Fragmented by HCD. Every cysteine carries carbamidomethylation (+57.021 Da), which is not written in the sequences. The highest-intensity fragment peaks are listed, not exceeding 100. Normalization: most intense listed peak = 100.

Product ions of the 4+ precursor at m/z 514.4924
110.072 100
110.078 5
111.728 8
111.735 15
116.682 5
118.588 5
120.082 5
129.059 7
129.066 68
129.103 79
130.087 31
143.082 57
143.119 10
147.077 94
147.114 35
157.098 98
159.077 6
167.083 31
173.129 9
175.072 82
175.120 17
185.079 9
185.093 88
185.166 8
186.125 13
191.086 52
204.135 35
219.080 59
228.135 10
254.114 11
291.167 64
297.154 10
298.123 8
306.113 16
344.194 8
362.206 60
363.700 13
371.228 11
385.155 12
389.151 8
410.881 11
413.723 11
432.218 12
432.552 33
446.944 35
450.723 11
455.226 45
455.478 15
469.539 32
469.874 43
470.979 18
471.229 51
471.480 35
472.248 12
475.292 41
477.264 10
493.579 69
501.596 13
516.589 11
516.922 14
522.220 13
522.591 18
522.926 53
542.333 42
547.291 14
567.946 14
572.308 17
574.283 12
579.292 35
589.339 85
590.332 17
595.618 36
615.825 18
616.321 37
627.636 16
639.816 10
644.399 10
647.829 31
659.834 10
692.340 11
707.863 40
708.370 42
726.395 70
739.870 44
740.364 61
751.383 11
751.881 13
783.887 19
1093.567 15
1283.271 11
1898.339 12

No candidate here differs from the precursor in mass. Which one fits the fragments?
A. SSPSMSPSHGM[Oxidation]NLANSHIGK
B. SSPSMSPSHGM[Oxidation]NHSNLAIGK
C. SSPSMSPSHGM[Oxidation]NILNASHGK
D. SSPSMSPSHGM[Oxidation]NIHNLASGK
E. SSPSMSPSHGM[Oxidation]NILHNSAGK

The answer is D.

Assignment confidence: 99%
Fragment assignments: 110.072 imm(H); 129.103 y1-H2O; 130.087 y1-NH3; 147.077 a2; 147.114 y1; 175.072 b2; 186.125 y2-H2O; 204.135 y2; 254.114 b3-H2O; 291.167 y3; 306.113 internal SMS; 344.194 y4-H2O; 362.206 y4; 363.700 y7^2+; 432.218 y12^3+; 470.979 y18^4+; 475.292 y5; 477.264 y9^2+; 493.579 y14^3+; 522.591 y15^3+; 547.291 y11-CH4SO^2+; 572.308 y6-NH3; 579.292 y11^2+; 589.339 y6; 615.825 y12-CH4SO^2+; 627.636 y18^3+; 647.829 y12^2+; 707.863 y14-CH4SO^2+; 708.370 y14-CH4SO^2+ 13C; 726.395 y7; 739.870 y14^2+